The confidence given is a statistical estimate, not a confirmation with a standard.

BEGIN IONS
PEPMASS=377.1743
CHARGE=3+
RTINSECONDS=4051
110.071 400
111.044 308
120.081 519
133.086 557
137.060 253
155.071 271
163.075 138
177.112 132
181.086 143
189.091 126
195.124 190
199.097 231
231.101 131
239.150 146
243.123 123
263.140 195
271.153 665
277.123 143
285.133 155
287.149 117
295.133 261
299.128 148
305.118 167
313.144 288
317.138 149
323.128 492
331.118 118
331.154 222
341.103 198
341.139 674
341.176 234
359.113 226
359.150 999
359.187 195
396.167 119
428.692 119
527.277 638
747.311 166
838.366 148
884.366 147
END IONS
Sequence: GEHFEFHNL
Estimated probability: 0.80
Other possibilities: none in contention
Assigned peaks: 747.311 b6; 884.366 b7; 110.071 imm(H); 120.081 imm(F)

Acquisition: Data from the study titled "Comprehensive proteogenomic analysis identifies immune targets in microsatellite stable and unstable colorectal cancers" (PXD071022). The sample under study is from Homo sapiens. Sample details: material: primary tumor tissue (large intestine); clinical group: mucinous adenocarcinoma; extract: HLA class I peptides (W6/32 immunoprecipitation). Digestion enzyme: none used. Instrument | Orbitrap Ascend.